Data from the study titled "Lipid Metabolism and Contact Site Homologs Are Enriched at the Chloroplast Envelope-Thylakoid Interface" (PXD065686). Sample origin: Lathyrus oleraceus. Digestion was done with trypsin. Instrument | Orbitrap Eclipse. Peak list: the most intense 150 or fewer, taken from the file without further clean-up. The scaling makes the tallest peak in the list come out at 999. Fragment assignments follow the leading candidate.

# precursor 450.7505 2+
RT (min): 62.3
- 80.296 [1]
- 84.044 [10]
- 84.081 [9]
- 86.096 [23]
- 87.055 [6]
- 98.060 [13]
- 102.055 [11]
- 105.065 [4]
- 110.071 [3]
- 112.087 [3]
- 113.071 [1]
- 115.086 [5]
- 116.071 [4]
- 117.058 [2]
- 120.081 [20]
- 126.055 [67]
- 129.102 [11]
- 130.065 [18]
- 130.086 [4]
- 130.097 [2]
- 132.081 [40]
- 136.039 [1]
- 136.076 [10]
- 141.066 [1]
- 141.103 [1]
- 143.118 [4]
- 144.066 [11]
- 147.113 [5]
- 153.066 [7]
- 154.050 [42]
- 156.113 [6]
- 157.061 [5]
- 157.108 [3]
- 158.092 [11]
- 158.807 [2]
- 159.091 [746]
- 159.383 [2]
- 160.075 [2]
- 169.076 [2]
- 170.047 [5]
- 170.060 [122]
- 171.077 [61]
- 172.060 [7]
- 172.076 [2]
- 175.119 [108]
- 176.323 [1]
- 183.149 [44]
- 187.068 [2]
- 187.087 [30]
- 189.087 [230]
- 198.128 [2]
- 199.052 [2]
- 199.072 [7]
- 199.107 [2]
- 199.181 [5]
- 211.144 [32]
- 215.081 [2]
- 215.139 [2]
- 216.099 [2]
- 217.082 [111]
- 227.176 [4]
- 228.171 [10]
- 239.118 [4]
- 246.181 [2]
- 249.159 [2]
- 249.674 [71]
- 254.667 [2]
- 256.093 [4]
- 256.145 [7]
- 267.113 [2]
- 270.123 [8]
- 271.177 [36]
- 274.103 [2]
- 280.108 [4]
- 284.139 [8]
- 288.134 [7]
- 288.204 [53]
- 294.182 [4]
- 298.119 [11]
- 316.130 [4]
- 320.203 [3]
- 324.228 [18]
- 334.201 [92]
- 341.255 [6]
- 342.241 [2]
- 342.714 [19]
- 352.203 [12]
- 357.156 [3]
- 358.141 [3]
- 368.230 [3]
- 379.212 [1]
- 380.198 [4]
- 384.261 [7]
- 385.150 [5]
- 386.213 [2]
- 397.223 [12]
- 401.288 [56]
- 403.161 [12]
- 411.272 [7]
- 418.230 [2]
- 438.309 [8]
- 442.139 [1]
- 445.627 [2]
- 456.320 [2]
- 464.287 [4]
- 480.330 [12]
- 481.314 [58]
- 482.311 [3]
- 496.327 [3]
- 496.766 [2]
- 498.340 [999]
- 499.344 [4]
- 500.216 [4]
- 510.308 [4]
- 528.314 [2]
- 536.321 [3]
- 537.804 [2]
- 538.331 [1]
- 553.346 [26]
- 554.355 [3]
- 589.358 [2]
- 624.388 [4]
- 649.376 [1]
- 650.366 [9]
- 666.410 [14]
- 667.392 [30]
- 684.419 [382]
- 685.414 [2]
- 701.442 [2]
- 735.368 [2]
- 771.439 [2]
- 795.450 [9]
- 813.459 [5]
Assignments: 175.119 y1, 288.204 y2, 401.288 y3, 498.340 y4, 249.674 y4^2+, 684.419 y5, 342.714 y5^2+, 813.459 y6, 217.082 b2, 403.161 b3, 500.216 b4, 157.108 y1-H2O, 158.092 y1-NH3, 271.177 y2-NH3, 384.261 y3-NH3, 480.330 y4-H2O, 481.314 y4-NH3, 667.392 y5-NH3, 334.201 y5-NH3^2+, 795.450 y6-H2O, 199.072 b2-H2O, 385.150 b3-H2O, 189.087 a2, 183.149 internal-PI-CO, 199.181 internal-IL-CO, 211.144 internal-PI, 227.176 internal-IL, 256.145 internal-WP-CO, 284.139 internal-WP, 288.134 internal-EW-CO, 298.119 internal-EW-H2O, 316.130 internal-EW, 324.228 internal-PIL, 397.223 internal-WPI, 510.308 internal-WPIL, 84.044 immonium E-H2O, 86.096 immonium L/I, 102.055 immonium E, 112.087 immonium R-NH3, 159.091 immonium W, 499.344 y4 M+1
Shortlist:
1. SEWPILR, secure, 99%
Calculated mass: 899.4865 Da
Error: -0.1 ppm
Intensity explained: 82%
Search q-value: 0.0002
Taxon: Pisum sativum
Neutral mass: 899.486 Da
Stretches of unproven order: none